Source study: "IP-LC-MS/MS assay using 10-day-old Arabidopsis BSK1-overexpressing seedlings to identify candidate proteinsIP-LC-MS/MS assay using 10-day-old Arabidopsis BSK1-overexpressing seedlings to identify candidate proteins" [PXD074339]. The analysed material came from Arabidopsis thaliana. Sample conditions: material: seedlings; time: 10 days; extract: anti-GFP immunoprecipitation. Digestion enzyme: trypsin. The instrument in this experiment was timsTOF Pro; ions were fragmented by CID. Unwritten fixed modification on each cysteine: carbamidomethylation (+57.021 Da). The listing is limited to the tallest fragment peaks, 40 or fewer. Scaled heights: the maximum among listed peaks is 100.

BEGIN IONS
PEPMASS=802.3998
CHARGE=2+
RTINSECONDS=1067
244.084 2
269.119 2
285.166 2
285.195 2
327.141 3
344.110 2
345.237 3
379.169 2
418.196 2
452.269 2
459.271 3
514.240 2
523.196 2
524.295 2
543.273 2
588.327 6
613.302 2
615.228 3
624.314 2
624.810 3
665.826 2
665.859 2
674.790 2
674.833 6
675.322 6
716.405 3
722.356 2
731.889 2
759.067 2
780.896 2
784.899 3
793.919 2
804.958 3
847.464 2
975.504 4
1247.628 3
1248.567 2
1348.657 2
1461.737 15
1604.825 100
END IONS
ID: AALTSDAEEKENVAR [90%]
PTMs: none; Elemental formula: C65H110N20O27; Precursor error: +0.1 ppm; Explained intensity: 20%; Precursor neutral mass: 1602.785 Da; Residues the ladder does not order: S5-E9, N12-R15
Peak assignments: 459.27 -> y4; 588.33 -> y5; 624.31 -> y11++; 624.81 -> y11++ isotope; 665.83 -> y12-H2O++; 674.83 -> y12++; 716.41 -> y6; 722.36 -> y13-H2O++; 1348.66 -> y12; 1461.74 -> y13